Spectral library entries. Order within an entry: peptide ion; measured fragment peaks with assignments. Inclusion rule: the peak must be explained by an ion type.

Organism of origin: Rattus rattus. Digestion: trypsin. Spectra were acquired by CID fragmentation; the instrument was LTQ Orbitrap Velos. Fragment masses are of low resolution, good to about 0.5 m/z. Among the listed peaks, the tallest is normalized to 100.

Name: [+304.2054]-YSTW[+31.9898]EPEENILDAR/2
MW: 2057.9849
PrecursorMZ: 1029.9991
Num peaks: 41
440.3 12 a(1)
468.3 43 b(1)
469.3 7 b(1) isotope
537.2 8 b(2)-H2O
555.3 11 b(2)
656.4 6 b(3)
684.4 5 y(6)-NH3
701.5 22 y(6)
830.6 24 y(7)
831.5 8 y(7) isotope
874.6 15 b(4)
875.5 8 b(4) isotope
959.6 6 y(8)
975.5 19 a(5)
1003.6 66 b(5)
1004.6 21 b(5) isotope
1056.6 100 y(9)
1057.6 48 y(9) isotope
1167.5 8 y(10)-H2O
1185.6 17 y(10)
1186.6 7 y(10) isotope
1229.6 13 b(7)
1230.6 9 b(7) isotope
1358.6 13 b(8)
1359.6 8 b(8) isotope
1403.6 7 y(11)
1404.7 6 y(11) isotope
1472.6 10 b(9)
1473.6 6 b(9) isotope
1504.7 19 y(12)
1505.7 12 y(12) isotope
1573.7 6 y(13)-H2O
1574.6 6 y(13)-H2O isotope
1585.7 12 b(10)
1586.7 8 b(10) isotope
1591.7 71 y(13)
1592.7 55 y(13) isotope
1698.8 7 b(11)
1699.8 6 b(11) isotope
1813.9 65 b(12)
1814.9 60 b(12) isotope
Posterior probability: 0.90